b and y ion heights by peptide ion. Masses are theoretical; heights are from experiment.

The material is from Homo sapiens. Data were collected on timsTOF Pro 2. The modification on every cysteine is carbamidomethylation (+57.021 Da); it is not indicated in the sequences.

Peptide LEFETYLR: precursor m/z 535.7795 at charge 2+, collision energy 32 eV
451.27; 11% (y3) | 552.31; 16% (y4) |
620.29; 2% (b5) | 681.36; 20% (y5) |
828.43; 100% (y6) | 957.47; 24% (y7)

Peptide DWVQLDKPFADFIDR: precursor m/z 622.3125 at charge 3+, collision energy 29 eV
302.11; 100% (b2) | 401.18; 40% (b3) |
403.23; 87% (y3) | 491.75; 45% (b8^2) |
550.30; 37% (y4) | 554.79; 74% (y9^2) |
565.29; 45% (b9^2) | 612.31; 42% (y10^2) |
642.32; 39% (b5) | 658.32; 4% (b11^2) |
665.33; 56% (y5) | 668.85; 50% (y11^2) |
732.88; 33% (y12^2) | 736.36; 12% (y6) |
782.41; 38% (y13^2) | 883.43; 17% (y7) |
885.45; 34% (b7) | 980.48; 75% (y8) |
982.50; 10% (b8) | 1223.61; 26% (y10) |
1336.69; 20% (y11)

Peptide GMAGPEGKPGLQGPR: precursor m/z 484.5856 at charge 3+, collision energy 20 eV
329.19; 56% (y3) | 362.71; 81% (y7^2) |
364.67; 62% (b8^2) | 414.18; 36% (b5) |
457.25; 34% (y4) | 498.25; 41% (b11^2) |
562.28; 49% (b12^2) | 724.41; 40% (y7) |
728.34; 100% (b8) | 995.50; 42% (b11) |
1123.56; 37% (b12)

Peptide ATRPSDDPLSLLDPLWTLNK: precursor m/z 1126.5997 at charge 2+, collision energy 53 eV
261.16; 96% (y2) | 374.24; 49% (y3) |
475.29; 61% (y4) | 628.30; 74% (b6) |
661.37; 38% (y5) | 743.33; 100% (b7) |
840.38; 27% (b8) | 871.50; 61% (y7) |
953.47; 29% (b9) | 986.53; 39% (y8) |
1381.70; 30% (b13) | 1509.87; 15% (y13)

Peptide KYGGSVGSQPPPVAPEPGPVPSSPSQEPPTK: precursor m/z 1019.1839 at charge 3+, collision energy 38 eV
442.27; 58% (y4) | 577.79; 90% (y11^2) |
578.29; 96% (b12^2) | 663.35; 80% (b14^2) |
736.36; 24% (b8) | 752.89; 100% (y15^2) |
776.39; 65% (b16^2) | 824.92; 62% (b17^2) |
864.42; 41% (b9) | 865.93; 60% (y17^2) |
883.45; 17% (y8) | 901.45; 72% (y18^2) |
901.96; 55% (b19^2) | 951.49; 45% (b20^2) |
1043.53; 83% (b22^2) | 1087.05; 53% (b23^2) |
1096.57; 35% (y22^2) | 1154.57; 60% (y11) |
1155.58; 57% (b12) | 1325.67; 48% (y27^2) |
1325.68; 21% (b14) | 1407.71; 28% (y14) |
1551.78; 57% (b16)

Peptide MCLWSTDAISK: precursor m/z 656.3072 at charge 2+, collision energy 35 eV
292.08; 23% (b2) | 347.23; 27% (y3) |
405.16; 26% (b3) | 418.27; 17% (y4) |
533.29; 12% (y5) | 591.24; 13% (b4) |
634.34; 25% (y6) | 678.27; 12% (b5) |
721.37; 100% (y7) | 907.45; 35% (y8) |
965.39; 11% (b8) | 1020.54; 28% (y9) |
1165.50; 9% (b10) | 1180.57; 18% (y10)

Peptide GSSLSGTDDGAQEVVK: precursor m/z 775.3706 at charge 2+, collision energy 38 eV
432.21; 88% (b5) | 474.29; 7% (y4) |
673.39; 29% (y6) | 730.41; 100% (y7) |
845.44; 79% (y8) | 960.46; 68% (y9) |
1118.53; 52% (y11) | 1205.56; 17% (y12)

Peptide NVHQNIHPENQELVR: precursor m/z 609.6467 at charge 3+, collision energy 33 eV
351.18; 52% (b3) | 479.24; 66% (b4) |
492.76; 56% (y8^2) | 516.31; 34% (y4) |
561.29; 7% (y9^2) | 592.28; 100% (b10^2) |
593.28; 91% (b5) | 644.37; 26% (y5) |
706.36; 67% (b6) | 738.88; 62% (y12^2) |
758.42; 39% (y6) | 807.41; 55% (y13^2) |
843.42; 29% (b7) | 887.46; 56% (y7) |
984.51; 69% (y8) | 1121.57; 42% (y9)

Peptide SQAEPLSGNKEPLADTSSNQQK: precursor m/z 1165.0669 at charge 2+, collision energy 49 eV
275.17; 62% (y2) | 287.14; 77% (b3) |
403.23; 80% (y3) | 416.18; 87% (b4) |
517.27; 69% (y4) | 792.38; 35% (y7) |
884.41; 66% (b9) | 907.41; 100% (y8) |
978.45; 48% (y9) | 1141.55; 10% (b11) |
1317.63; 49% (y12) | 1616.79; 32% (y15)